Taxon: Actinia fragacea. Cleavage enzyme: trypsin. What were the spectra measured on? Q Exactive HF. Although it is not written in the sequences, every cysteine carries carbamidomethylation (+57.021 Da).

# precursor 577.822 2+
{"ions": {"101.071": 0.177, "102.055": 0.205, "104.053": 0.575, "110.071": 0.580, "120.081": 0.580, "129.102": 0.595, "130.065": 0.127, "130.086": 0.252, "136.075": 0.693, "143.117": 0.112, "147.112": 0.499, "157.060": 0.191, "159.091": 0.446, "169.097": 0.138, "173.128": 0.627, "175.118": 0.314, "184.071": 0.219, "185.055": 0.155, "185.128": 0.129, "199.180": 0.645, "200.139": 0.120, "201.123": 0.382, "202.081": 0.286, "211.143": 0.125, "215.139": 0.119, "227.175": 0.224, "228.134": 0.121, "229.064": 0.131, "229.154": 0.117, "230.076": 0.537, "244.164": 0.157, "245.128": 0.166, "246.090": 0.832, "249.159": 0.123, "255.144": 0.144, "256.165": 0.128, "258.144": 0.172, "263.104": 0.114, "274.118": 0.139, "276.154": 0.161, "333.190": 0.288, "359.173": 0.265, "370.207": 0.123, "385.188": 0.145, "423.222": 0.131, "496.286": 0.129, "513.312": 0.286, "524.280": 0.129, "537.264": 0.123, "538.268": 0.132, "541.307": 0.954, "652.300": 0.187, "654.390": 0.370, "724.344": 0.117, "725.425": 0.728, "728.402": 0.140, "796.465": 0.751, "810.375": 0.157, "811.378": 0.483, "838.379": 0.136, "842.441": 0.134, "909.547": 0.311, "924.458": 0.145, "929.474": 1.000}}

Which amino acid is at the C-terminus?
R, that is, arginine.

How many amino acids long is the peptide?
The peptide is 11 residues long.

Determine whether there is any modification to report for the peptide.
The answer is no.

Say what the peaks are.
mz,ion
104.053,imm. M
175.118,y(1)+
229.064,b(2)-NH3+
246.090,b(2)+
255.144,y(2)-NH3+
256.165,internal-LAA
359.173,b(3)+
370.207,internal-NLAA
524.280,y(5)-NH3+
541.307,y(5)+
654.390,y(6)+
725.425,y(7)+
796.465,y(8)+
909.547,y(9)+

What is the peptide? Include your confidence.
1) MNLAALPTAPR: 0.99

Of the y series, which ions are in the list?
y1, y5, y6, y7, y8 and y9.

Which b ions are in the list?
b2 and b3.

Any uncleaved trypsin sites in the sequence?
No, none.